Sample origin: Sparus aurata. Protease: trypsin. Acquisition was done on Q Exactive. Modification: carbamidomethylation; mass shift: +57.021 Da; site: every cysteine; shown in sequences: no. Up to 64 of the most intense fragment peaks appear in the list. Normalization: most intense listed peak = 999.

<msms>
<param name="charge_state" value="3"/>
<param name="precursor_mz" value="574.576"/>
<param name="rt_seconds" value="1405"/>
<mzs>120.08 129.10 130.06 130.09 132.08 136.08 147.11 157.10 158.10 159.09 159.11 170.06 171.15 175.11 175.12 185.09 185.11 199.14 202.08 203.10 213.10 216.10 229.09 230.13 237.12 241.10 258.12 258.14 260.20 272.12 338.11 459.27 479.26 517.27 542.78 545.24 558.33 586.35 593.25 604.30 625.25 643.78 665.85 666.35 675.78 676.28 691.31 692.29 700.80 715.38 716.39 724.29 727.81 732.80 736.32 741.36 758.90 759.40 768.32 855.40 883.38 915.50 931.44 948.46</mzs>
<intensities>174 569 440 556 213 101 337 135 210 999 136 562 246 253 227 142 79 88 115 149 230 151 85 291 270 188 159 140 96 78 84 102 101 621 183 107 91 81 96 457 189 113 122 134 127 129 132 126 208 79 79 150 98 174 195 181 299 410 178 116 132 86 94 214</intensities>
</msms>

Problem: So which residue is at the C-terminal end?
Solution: It is arginine (R).

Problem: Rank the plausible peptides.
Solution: WANTCSM[Oxidation]NHSPASSR
Confidence: very high, 99%

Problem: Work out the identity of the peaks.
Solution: y1 (175.12), y5 (517.27), y6 (604.30), y7 (741.36), y8 (855.40), y10²⁺ (545.24), y11²⁺ (625.25), y12²⁺ (675.78), y13²⁺ (732.80), y14²⁺ (768.32), b2 (258.12), y11-CH4SO²⁺ (593.25), y12-CH4SO²⁺ (643.78), y13-CH4SO²⁺ (700.80), y13-NH3²⁺ (724.29), y14-CH4SO²⁺ (736.32), a2 (230.13), imm W (159.09), y12²⁺ isotope (676.28)